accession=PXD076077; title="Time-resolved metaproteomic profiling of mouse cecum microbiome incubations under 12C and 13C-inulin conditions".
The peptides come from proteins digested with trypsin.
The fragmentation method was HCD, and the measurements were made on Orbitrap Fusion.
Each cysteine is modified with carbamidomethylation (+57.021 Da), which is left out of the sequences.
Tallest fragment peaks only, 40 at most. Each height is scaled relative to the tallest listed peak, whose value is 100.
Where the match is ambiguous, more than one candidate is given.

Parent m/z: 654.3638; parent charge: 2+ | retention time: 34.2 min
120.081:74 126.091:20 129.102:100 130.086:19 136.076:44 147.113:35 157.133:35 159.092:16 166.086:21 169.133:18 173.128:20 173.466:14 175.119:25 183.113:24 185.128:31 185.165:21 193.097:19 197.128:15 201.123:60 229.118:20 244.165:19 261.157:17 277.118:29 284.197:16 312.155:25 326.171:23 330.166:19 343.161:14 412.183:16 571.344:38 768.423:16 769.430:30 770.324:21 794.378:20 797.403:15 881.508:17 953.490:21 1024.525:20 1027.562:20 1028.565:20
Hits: {"AIVAGVTSAYVEK": 0.90}
Mods: none | Elemental formula: C59H98N14O19 | Monoisotopic mass: 1306.7133 Da | Precursor mass error: -0.2 ppm | Neutral mass: 1306.713 Da | Order not shown by the fragments: A1-I2, G5-V6, T7-E12
Assigned peaks:
129.10 → y1-H2O
130.09 → y1-NH3
136.08 → immonium Y
147.11 → y1
157.13 → a2
185.13 → b2
284.20 → b3
797.40 → y7
953.49 → y9
1024.53 → y10